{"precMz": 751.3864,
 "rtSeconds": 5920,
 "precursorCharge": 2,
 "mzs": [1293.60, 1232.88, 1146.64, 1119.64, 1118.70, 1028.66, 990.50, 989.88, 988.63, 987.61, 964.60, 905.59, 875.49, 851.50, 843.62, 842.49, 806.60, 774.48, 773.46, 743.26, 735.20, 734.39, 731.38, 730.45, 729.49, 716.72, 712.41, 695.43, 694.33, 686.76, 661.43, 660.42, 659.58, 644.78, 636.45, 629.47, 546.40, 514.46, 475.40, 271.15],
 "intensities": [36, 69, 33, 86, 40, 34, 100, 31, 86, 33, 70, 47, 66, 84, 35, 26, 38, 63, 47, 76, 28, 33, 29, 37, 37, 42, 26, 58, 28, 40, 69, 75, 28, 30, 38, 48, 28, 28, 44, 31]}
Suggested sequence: [Carbamidomethyl]-GGVIMDVINAEQAK
ID confidence: 0.40
Alternative assignments: GGVIM[Carbamidomethyl]DVINAEQAK (confidence 0.05)
The site of the modification is ambiguous.
Peak labels (best match):
| m/z | ion |
|---|---|
| 271.15 | b3+ |
| 475.40 | y4+ |
| 546.40 | y5+ |
| 660.42 | y6+ |
| 694.33 | y13++ |
| 712.41 | b7-NH3+ |
| 729.49 | b7+ |
| 773.46 | y7+ |
| 842.49 | b8+ |
| 987.61 | y9+ |
| 1118.70 | y10+ |

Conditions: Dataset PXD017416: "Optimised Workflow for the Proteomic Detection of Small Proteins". organism=Bacillus subtilis subsp. subtilis str. 168. The sample: strain: 168 trp+; material: cells; extract: trypsin digest; method: LTQ Orbitrap Elite, CID. Protease used: trypsin. Tandem mass spectra were obtained by CID. Low-resolution MS/MS; allow 0.5 m/z on fragment masses.